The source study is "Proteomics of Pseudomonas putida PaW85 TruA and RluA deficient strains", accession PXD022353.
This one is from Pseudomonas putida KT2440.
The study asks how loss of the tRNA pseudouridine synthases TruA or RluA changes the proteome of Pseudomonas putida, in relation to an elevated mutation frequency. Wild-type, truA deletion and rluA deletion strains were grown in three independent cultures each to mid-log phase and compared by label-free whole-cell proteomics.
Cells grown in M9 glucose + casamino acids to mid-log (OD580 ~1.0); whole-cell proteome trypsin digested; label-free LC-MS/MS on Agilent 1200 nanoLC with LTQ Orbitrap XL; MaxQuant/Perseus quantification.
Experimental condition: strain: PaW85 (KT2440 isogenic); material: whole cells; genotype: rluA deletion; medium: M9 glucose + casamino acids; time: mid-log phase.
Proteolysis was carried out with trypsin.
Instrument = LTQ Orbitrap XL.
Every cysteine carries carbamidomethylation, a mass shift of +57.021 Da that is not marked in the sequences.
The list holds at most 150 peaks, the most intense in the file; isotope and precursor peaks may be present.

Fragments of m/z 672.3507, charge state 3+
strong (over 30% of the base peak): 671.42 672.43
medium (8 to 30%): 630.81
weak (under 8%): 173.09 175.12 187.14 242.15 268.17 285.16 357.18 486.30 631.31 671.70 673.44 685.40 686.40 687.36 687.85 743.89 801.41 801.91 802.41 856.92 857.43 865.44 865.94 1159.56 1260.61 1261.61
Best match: ATIQDLITSGSQDPNKAQK
Probability correct: 90%
Close rivals: nothing close
Precursor mass error: -1.4 ppm | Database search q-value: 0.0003 | From protein: Dehydrogenase subunit (PP_1661, Q88MB3) | Protein positions: 86-104 | Species: Pseudomonas putida | Order not shown by the fragments: A1-T2, S9-D13, P14-K19
Annotation:
- 173.09: b2
- 242.15: internal IQ
- 268.17: b3-H2O
- 357.18: internal IQD
- 630.81: y12^2+
- 631.31: y12^2+ isotope
- 685.40: y6
- 686.40: y6 isotope
- 687.36: y13^2+
- 743.89: y14^2+
- 801.41: y15^2+
- 801.91: y15^2+ isotope
- 802.41: y15^2+ 2nd isotope
- 856.92: y16-NH3^2+
- 857.43: y16-NH3^2+ isotope
- 865.44: y16^2+
- 865.94: y16^2+ isotope
- 1159.56: y11
- 1260.61: y12
- 1261.61: y12 isotope